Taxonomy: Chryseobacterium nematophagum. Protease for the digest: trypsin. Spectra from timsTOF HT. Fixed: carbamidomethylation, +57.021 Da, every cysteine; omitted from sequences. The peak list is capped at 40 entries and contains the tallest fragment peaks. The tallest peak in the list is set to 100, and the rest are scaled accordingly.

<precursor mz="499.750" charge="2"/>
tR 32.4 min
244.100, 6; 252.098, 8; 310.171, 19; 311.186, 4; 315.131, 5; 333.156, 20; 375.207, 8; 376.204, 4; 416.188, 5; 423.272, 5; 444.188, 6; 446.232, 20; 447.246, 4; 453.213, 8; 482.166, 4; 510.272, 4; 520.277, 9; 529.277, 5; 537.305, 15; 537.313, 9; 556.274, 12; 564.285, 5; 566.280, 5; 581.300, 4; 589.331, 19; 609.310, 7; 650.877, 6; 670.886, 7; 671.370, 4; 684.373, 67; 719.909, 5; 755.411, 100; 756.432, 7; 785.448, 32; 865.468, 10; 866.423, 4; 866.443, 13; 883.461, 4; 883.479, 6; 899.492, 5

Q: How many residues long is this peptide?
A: Peptide length = 8 residues.

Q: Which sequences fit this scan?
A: DQAFNLYK
Assignment confidence: 99%

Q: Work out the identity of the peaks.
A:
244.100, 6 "?"; 252.098, 8 "?"; 310.171, 19 "?"; 311.186, 4 "?"; 315.131, 5 "b3"; 333.156, 20 "internal-AFN"; 375.207, 8 "internal-FNL"; 376.204, 4 "?"; 416.188, 5 "?"; 423.272, 5 "?"; 444.188, 6 "b4-H2O"; 446.232, 20 "?"; 447.246, 4 "?"; 453.213, 8 "?"; 482.166, 4 "?"; 510.272, 4 "?"; 520.277, 9 "y4-NH3"; 529.277, 5 "?"; 537.305, 15 "y4"; 537.313, 9 "?"; 556.274, 12 "?"; 564.285, 5 "?"; 566.280, 5 "?"; 581.300, 4 "?"; 589.331, 19 "?"; 609.310, 7 "?"; 650.877, 6 "?"; 670.886, 7 "?"; 671.370, 4 "?"; 684.373, 67 "y5"; 719.909, 5 "?"; 755.411, 100 "y6"; 756.432, 7 "?"; 785.448, 32 "?"; 865.468, 10 "?"; 866.423, 4 "?"; 866.443, 13 "y7-NH3"; 883.461, 4 "y7"; 883.479, 6 "?"; 899.492, 5 "?"